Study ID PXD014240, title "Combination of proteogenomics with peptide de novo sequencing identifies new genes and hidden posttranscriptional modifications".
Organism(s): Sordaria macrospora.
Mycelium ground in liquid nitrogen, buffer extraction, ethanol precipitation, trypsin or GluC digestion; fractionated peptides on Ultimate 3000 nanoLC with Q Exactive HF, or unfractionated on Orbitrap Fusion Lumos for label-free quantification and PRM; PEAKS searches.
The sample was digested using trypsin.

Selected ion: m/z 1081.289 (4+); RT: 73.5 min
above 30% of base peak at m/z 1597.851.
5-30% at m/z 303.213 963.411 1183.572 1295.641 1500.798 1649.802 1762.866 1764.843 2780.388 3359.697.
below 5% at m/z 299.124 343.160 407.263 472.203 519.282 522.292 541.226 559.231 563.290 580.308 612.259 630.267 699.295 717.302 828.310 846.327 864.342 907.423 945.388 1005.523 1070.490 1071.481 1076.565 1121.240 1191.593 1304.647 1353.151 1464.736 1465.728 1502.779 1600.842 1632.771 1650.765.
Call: DVQESASM(ox)VPNSPAIPSHIQTENYIPPVLDASSQAITDKR, probability 0.90
Molecular formula: C185H297N51O66S
Calculated mass: 4321.1172 Da
Explained intensity: 75%
Backbone bonds with an ion: 15 of 39
Protein: Uncharacterized protein (SMACR_04373, A0A8S8ZHL8)
Position in protein: 126-165
Order not shown by the fragments: D1-Q3, P10-I15, P16-I25, P27-L29, S32-I36, T37-D38, K39-R40
Interpreted peaks: 1597.851 y15+, 303.213 y2+, 963.411 b9+, 3359.697 y31+, 1500.798 y14+, 2780.388 y25+, 1076.565 y10+, 612.259 b6-H2O+, 1191.593 y11+, 580.308 int(PNSPAI), 472.203 b4+, 864.342 b8+, 846.327 b8-H2O+, 522.292 int(PPVLD), 343.160 b3+, 559.231 b5+, 1005.523 y9+, 945.388 b9-H2O+, 717.302 b7+, 630.267 b6+, 407.263 int(IPPV), 563.290 int(PSHIQ), 541.226 b5-H2O+, 1650.765 b31-NH3++, 699.295 b7-H2O+, 519.282 y4+